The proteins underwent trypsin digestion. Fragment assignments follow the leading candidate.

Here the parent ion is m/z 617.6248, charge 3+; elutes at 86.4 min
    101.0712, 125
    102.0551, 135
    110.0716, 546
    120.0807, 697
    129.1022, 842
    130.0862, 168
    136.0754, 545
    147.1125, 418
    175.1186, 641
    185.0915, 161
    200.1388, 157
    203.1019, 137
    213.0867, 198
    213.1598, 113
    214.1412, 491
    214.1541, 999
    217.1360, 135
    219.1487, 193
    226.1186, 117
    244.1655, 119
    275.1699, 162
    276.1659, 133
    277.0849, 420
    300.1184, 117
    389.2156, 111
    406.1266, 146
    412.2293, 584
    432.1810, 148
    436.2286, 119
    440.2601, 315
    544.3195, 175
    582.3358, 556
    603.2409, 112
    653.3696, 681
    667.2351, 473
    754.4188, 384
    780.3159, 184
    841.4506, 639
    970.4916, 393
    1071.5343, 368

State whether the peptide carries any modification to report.
Yes, modified as follows: oxidation on M1.

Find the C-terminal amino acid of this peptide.
Lysine [K].

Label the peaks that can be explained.
imm E = 102.0551; imm H = 110.0716; imm F = 120.0807; y1-H2O = 129.1022; y1-NH3 = 130.0862; y1 = 147.1125; y2-H2O = 200.1388; b2-CH4SO = 213.0867; y3 = 275.1699; b2 = 277.0849; b3 = 406.1266; y4 = 412.2293; y6 = 582.3358; b5-CH4SO = 603.2409; y7 = 653.3696; b5 = 667.2351; y8 = 754.4188; b6 = 780.3159; y9 = 841.4506; y10 = 970.4916; y11 = 1071.5343

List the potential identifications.
1. M[Oxidation]EEFNITESTAGIHGAK	very strong, 99%

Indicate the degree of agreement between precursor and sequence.
From the calculated m/z, 617.6245, an error of +0.5 ppm follows.

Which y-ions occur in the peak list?
y1, y3, y4, y6, y7, y8, y9, y10 and y11.

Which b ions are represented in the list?
b2, b3, b5 and b6.